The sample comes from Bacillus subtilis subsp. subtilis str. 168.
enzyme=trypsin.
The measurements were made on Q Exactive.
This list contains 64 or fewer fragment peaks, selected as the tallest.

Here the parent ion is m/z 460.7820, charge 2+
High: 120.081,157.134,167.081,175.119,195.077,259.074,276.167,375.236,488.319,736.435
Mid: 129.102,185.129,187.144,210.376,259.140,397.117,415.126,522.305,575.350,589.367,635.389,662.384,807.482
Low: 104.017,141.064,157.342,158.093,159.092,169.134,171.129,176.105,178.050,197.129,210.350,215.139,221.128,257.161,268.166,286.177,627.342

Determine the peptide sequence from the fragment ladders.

The precursor has m/z 460.7820 and charge 2+, which gives a neutral mass of 919.549 Da.

y series (read from the C-terminus; start 19.018, water plus a proton):
y1 175.119: +156.101 = R
y2 276.167: +101.048 = T
y3 375.236: +99.069 = V
y4 522.305: +147.069 = F
y5 635.389: +113.084 = L/I
y6 736.435: +101.046 = T
y7 807.482: +71.047 = A
From the last y ion to the intact peptide (MH+): 113.07 = L/I

b ladder as read from the N-terminus, with a proton (1.007) as the base:
b2 185.129: +184.122 = a gap consistent with A + L/I
b3 286.177: +101.048 = T

Peptide match LATLFVTR; calc. mass 919.549 Da. The ladders do not distinguish L from I.

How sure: 0.99
Matched peaks: 175.12 -> y1, 276.17 -> y2, 375.24 -> y3, 522.31 -> y4, 635.39 -> y5, 736.44 -> y6, 807.48 -> y7, 185.13 -> b2, 286.18 -> b3, 158.09 -> y1-NH3, 259.14 -> y2-NH3, 268.17 -> b3-H2O, 157.13 -> a2, 187.14 -> int(TL-CO), 197.13 -> int(TL-H2O), 215.14 -> int(TL), 120.08 -> F immonium